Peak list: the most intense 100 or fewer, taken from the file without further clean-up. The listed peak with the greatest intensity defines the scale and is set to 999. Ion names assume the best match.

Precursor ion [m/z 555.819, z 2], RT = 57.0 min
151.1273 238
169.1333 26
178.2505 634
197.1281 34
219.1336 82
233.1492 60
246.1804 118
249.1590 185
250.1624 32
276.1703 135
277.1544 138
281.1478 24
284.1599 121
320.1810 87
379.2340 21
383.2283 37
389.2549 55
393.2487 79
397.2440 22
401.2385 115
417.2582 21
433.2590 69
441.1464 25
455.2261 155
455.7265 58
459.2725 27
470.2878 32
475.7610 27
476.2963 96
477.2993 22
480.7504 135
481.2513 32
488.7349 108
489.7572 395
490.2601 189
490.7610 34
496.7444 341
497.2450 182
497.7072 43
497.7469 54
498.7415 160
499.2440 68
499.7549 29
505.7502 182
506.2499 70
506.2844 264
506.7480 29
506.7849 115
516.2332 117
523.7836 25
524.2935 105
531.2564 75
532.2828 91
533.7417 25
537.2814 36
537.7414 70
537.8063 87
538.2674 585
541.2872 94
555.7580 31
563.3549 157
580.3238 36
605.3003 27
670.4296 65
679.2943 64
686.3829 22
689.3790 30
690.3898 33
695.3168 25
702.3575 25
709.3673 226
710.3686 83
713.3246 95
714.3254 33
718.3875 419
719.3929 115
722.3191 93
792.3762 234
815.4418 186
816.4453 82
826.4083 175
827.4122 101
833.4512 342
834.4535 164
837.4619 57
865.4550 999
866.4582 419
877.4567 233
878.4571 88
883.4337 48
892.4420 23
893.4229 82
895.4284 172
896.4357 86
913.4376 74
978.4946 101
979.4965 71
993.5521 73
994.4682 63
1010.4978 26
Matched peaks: y2 246.1804, y3 393.2487, y5 563.3549, b3 433.2590, b5 605.3003, b6 718.3875, b7 865.4550, b8 993.5521, b4-NH3 531.2564, a6 690.3898, a7 837.4619, internal LFK 389.2549, b6 isotope 719.3929, b7 isotope 866.4582
Interpretation: RLYDGLFKV (99%)
Matched intensity: 22% | Bonds covered: 6 of 8 | Protein match: DNA damage-binding protein 1 (DDB1, Q16531) | Neutral mass: 1109.623 Da | Stretches of unproven order: R1-Y3
Looks chimeric with: YLFREPATI (2+), giving y2 233.1492, b2 277.1544, y4 401.2385, b4 580.3238, y6 686.3829, b5 709.3673, y7 833.4512, b7 877.4567

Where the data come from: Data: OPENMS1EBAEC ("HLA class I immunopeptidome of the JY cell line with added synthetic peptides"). Origin (species): Homo sapiens. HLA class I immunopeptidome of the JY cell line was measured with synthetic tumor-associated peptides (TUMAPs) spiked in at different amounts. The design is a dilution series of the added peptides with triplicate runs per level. Sample details: strain: JY cell line. The spectra come from peptides that were not subjected to protease digestion. Fragmentation technique: CID.